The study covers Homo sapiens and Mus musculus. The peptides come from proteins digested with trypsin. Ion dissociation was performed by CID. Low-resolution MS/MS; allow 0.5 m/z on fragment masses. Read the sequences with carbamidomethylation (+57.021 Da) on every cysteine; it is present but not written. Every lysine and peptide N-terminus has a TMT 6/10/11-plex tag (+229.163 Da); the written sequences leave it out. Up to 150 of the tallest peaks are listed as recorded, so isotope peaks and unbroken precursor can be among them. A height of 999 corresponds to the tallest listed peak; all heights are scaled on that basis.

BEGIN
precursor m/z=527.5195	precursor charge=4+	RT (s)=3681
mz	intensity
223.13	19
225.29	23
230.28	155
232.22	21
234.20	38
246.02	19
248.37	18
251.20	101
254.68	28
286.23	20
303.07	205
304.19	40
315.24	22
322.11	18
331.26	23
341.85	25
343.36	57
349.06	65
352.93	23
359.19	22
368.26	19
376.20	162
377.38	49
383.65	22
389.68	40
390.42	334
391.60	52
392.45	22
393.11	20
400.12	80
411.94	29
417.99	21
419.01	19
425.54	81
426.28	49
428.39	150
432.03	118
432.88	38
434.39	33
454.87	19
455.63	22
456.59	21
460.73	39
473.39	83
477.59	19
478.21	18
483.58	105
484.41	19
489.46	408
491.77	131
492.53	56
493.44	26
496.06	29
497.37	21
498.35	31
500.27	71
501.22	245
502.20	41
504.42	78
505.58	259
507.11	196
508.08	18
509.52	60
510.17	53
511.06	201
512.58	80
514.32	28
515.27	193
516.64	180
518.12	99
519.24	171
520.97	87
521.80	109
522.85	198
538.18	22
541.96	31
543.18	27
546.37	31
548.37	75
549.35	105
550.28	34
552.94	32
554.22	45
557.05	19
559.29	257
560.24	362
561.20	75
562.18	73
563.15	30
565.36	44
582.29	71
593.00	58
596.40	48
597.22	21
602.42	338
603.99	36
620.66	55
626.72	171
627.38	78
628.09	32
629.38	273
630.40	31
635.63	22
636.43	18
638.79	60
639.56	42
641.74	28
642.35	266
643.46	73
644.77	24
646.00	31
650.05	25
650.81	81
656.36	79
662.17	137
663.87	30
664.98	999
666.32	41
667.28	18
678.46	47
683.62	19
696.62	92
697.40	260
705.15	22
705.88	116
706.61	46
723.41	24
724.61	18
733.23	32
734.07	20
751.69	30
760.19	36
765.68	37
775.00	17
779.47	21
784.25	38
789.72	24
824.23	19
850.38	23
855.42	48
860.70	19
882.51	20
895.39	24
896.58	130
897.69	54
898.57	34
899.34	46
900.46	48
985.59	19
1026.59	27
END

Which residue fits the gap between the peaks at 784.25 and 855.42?
Between the peaks lies a gap of 71.17, matching alanine (A), for which the residue mass is 71.04.

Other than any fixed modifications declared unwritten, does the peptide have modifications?
None.

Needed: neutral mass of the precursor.
With 1.00728 as the proton mass, (m/z − 1.00728) × 4 = 2106.049 Da.

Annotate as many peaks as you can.
303.07 [y2], 390.42 [b5^2+], 400.12 [b2], 428.39 [y7^2+], 432.03 [y3], 432.88 [y3 isotope], 489.46 [y12^3+], 501.22 [a3], 549.35 [y9^2+], 560.24 [y4], 561.20 [y4 isotope], 602.42 [b14^3+], 626.72 [b9^2+], 629.38 [y10^2+], 642.35 [b4], 643.46 [b4 isotope], 662.17 [b10^2+], 664.98 [y11^2+], 697.40 [y5], 705.88 [b11^2+], 779.47 [b5], 784.25 [y6], 850.38 [b6], 855.42 [y7]

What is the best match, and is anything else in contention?
IGELHACIEASHQEQR
P(correct): 99%
Alternative assignments: none close

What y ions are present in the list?
y2, y3, y4, y5, y6, y7, y9, y10, y11 and y12.

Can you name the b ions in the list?
b2, b4, b5, b6, b9, b10, b11 and b14.